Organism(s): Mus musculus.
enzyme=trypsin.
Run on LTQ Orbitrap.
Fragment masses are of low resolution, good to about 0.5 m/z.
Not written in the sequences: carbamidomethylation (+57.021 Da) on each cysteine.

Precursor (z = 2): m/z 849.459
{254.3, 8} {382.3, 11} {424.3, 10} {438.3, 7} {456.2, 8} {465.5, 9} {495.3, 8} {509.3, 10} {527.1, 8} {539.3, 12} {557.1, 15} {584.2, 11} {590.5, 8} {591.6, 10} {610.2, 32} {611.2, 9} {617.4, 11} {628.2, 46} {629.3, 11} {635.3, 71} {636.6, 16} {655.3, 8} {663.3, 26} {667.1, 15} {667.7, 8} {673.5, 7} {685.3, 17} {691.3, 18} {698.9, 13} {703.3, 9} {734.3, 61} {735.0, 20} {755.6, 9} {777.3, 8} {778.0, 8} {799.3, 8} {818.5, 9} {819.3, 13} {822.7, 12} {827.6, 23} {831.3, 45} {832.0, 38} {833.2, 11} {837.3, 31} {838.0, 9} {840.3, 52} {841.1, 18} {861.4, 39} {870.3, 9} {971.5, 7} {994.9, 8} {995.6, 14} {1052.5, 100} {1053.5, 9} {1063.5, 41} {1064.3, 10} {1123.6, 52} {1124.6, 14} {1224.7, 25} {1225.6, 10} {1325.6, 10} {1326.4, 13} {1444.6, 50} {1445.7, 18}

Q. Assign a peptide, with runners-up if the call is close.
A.
#1 TEAATTAGK[Label:13C(6)]PEPNAVTK[Label:13C(6)] (confidence 0.99)

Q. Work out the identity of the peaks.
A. y2 (254.3) | y4 (424.3) | y6 (635.3) | y8 (861.4) | y9 (995.6) | y10 (1052.5) | y10(2+) (527.1) | y11 (1123.6) | y12 (1224.7) | y13 (1325.6) | y13(2+) (663.3) | y14(2+) (698.9) | y15(2+) (734.3) | y16(2+) (799.3) | b8 (703.3) | b9 (837.3) | b11 (1063.5) | b14(2+) (673.5) | b15 (1444.6) | b5-H2O (456.2) | b6-H2O (557.1) | b7-H2O (628.2) | b8-H2O (685.3) | parent-H2O(2+) (840.3) | b7-H2O isotope (629.3) | y10 isotope (1053.5) | y11 isotope (1124.6) | y12 isotope (1225.6) | b15 isotope (1445.7)

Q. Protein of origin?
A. Microtubule-associated protein 4 (Map4, P27546), residues 933 to 949.